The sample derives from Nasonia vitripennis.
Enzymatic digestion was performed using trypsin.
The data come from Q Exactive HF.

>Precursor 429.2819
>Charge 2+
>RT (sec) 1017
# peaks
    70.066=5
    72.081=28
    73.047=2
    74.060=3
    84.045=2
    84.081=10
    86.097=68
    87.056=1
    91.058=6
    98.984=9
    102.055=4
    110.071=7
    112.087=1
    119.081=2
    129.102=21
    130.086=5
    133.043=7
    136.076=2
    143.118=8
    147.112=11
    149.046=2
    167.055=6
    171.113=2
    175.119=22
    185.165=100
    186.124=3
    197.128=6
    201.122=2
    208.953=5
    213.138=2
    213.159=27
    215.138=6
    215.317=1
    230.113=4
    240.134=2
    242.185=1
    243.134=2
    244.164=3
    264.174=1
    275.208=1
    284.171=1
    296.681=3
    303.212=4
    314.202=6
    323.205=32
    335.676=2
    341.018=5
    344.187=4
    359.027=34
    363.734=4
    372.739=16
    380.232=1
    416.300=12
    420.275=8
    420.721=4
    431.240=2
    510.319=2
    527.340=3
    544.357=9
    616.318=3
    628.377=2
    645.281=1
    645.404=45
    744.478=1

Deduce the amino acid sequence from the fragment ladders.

The 2+ precursor at m/z 429.2819 corresponds to a neutral mass of 856.549 Da.

Here is the y series, read from the C-terminus and starting from water plus a proton (19.018):
y1 175.119: +156.101 = R
y2 303.212: +128.093 = K
y3 416.300: +113.088 = L/I
y4 544.357: +128.057 = Q
y5 645.404: +101.047 = T
y6 744.478: +99.074 = V
Final y -> MH+: 113.08 = L/I

The spectrum matches LVTQLKR, whose calculated mass is 856.549 Da. The steps do not tell L from I, so the letters chosen there are not shown by the ladders.

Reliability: 99%
Explained peaks:
- 185.17: a2
- 86.10: imm(L/I)
- 645.40: y5
- 323.21: y5 2+
- 72.08: imm(V)
- 213.16: b2
- 175.12: y1
- 372.74: y6 2+
- 416.30: y3
- 84.08: imm(K-NH3)
- 544.36: y4
- 420.28: prec-H2O 2+
- 363.73: y6-H2O 2+
- 303.21: y2
- 230.11: internal-TQ
- 74.06: imm(T)
- 84.05: imm(Q-NH3)
- 628.38: y5-NH3
- 201.12: internal-VT
- 112.09: imm(R-NH3)
- 242.19: internal-LK
- 744.48: y6